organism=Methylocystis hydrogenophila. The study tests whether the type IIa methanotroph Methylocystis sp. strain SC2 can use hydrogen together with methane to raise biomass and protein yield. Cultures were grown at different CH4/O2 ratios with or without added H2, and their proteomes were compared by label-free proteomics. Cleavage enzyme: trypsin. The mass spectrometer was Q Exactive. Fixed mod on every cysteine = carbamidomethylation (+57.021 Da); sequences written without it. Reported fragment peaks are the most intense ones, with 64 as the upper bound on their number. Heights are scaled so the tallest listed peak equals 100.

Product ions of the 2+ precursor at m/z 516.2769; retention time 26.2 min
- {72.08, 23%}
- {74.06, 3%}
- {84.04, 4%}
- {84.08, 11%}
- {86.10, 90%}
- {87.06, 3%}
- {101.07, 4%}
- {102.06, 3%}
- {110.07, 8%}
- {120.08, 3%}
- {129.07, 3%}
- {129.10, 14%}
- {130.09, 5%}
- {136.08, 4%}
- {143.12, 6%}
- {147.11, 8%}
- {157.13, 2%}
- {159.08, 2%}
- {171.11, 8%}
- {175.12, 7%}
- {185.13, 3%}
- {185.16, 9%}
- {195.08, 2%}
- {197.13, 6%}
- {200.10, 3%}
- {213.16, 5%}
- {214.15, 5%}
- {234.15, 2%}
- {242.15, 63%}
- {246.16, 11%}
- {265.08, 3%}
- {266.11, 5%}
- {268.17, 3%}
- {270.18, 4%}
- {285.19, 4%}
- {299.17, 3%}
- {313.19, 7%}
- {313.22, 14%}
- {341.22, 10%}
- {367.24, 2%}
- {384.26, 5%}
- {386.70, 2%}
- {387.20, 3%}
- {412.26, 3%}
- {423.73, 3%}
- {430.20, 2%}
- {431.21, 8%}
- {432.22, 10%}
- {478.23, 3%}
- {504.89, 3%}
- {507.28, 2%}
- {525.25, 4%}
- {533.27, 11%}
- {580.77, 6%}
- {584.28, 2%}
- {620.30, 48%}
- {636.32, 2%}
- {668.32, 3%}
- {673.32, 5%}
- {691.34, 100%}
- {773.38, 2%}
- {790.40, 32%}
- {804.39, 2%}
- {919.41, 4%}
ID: AGLVASTGEAR
Estimated confidence: 0.99
Theoretical neutral mass: 1030.5407 Da; Matched intensity: 78%
Labelled peaks: 72.08 -> imm(V), 74.06 -> imm(T), 84.04 -> imm(E-18), 86.10 -> imm(L/I), 101.07 -> a2, 102.06 -> imm(E), 129.07 -> b2, 143.12 -> internal GL-28, 159.08 -> internal AS, 171.11 -> internal GL, 175.12 -> y1, 185.16 -> internal LV-28, 213.16 -> internal LV, 214.15 -> a3, 242.15 -> b3, 246.16 -> y2, 270.18 -> internal GLV, 313.22 -> a4, 341.22 -> b4, 384.26 -> a5, 386.70 -> y8-18(2+), 387.20 -> y8-17(2+), 412.26 -> b5, 432.22 -> y4, 507.28 -> p-18(2+), 533.27 -> y5, 620.30 -> y6, 673.32 -> y7-18, 691.34 -> y7, 773.38 -> y8-17, 790.40 -> y8